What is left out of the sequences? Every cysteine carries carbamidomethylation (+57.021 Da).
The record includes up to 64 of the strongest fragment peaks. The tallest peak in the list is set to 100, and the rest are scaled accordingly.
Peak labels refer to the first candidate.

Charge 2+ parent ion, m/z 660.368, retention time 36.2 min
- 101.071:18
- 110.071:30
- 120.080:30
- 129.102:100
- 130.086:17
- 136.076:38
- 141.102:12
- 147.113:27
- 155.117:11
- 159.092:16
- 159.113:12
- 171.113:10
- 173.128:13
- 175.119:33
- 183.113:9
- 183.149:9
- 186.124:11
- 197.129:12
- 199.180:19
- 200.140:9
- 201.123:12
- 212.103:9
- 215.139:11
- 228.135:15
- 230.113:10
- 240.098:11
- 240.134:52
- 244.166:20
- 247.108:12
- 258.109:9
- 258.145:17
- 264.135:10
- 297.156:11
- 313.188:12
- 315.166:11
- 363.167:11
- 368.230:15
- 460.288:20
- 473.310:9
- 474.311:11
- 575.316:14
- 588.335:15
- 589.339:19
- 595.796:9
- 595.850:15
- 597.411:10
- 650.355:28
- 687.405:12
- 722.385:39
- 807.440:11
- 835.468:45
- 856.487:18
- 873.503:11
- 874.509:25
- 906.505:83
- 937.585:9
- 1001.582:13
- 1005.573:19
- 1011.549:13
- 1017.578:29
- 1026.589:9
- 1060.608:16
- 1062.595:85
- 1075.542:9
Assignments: 120.08 imm. F | 175.12 y1+ | 228.14 int(GVA) | 240.13 b2-H2O+ | 258.15 b2+ | 297.16 b3-H2O+ | 315.17 b3+ | 460.29 y4+ | 575.32 y5+ | 595.85 y11++ | 722.39 y6+ | 835.47 y7+ | 906.51 y8+ | 1005.57 y9+ | 1062.60 y10+
Peptide: EKGVALFDTALR
P(correct): 0.99
Lower-ranked matches: -
Elemental formula: C59H98N16O18 | Share of listed intensity explained: 38% | Cleavages seen: 9 of 11 | Order taken from the database: T9-L11

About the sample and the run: Sample from Prevotella intermedia ATCC 25611 = DSM 20706. Recorded for this sample: strain: ATCC 25611; medium: brain-heart infusion and tryptic soy broth with hemin, vitamin K and cysteine; time: 24 h growth. The sample was digested using trypsin. Acquisition instrument: Orbitrap Fusion Lumos.